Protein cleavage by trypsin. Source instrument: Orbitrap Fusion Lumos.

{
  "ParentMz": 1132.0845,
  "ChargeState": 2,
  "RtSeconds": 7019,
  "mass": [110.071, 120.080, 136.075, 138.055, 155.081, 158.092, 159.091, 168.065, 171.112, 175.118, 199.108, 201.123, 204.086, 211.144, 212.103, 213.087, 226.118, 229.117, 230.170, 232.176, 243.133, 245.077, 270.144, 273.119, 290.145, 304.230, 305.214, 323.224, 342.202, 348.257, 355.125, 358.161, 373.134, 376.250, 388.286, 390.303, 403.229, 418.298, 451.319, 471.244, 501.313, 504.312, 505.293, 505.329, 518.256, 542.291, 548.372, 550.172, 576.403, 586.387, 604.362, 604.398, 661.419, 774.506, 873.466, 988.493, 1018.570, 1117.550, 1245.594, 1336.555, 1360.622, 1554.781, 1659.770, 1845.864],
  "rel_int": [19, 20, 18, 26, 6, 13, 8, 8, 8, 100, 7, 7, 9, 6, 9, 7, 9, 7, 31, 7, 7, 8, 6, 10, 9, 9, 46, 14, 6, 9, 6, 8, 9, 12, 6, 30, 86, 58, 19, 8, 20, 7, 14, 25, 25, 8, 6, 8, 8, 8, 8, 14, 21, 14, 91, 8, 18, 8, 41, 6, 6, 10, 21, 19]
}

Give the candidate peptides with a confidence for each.
(+304.21)-LSVGLEDEQDLLEDLDR [0.99]

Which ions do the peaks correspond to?
- y(1)-NH3, 158.09
- int GL, 171.11
- y(1), 175.12
- int DL-CO, 201.12
- int DL, 229.12
- int LE, 243.13
- int ED, 245.08
- y(2)-NH3, 273.12
- y(2), 290.15
- intact tag, 305.21
- int DLL, 342.20
- int DEQ-H2O, 355.13
- int LED, 358.16
- int DEQ, 373.13
- a(1), 390.30
- y(3), 403.23
- b(1), 418.30
- int DLLE, 471.24
- b(2), 505.33
- y(4), 518.26
- a(3), 576.40
- b(3)-H2O, 586.39
- b(3), 604.40
- b(4), 661.42
- b(5), 774.51
- y(7), 873.47
- y(8), 988.49
- b(7), 1018.57
- y(10), 1245.59
- y(11), 1360.62
- y(14), 1659.77
- y(16), 1845.86

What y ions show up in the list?
y1, y2, y3, y4, y7, y8, y10, y11, y14 and y16.

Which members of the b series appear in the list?
b1, b2, b3, b4, b5 and b7.

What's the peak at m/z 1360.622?
Ion y(11) is the peak at m/z 1360.622: the last 11 residues (DEQDLLEDLDR), charge 1+.

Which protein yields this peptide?
Cystathionine gamma-lyase (Cth, Q8VCN5), residues 375 to 391.